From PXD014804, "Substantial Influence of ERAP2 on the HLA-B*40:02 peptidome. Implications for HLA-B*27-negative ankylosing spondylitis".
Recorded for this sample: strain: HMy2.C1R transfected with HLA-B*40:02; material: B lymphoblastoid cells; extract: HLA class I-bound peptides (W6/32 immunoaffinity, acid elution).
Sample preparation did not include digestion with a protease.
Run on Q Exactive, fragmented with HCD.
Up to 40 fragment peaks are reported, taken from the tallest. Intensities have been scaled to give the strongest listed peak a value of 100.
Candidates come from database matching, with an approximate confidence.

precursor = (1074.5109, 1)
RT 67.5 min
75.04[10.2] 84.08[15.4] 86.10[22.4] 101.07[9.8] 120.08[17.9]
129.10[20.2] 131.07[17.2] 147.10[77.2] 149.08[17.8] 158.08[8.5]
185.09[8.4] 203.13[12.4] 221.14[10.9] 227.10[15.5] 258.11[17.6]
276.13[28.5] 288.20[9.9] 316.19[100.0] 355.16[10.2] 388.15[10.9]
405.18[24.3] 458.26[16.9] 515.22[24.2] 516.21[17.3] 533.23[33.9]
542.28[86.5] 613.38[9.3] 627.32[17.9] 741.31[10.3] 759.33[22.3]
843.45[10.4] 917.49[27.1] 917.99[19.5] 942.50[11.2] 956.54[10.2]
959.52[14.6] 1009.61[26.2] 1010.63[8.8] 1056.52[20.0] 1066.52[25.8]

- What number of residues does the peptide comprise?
  It has 9 residues.

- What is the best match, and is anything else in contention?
  QEFQPEPSL, very high, 99%

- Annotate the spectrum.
  316.19	y3
542.28	y5
258.11	b2
405.18	b3
533.23	b4
759.33	b6
515.22	b4-H2O
516.21	b4-NH3
741.31	b6-H2O
101.07	a1
185.09	internal-PS
227.10	internal-PE
276.13	internal-FQ
355.16	internal-QPE
86.10	L/I immonium
120.08	F immonium

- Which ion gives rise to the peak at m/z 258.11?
  For m/z 258.11, the assignment is b2: the first 2 residues (QE), charge 1+.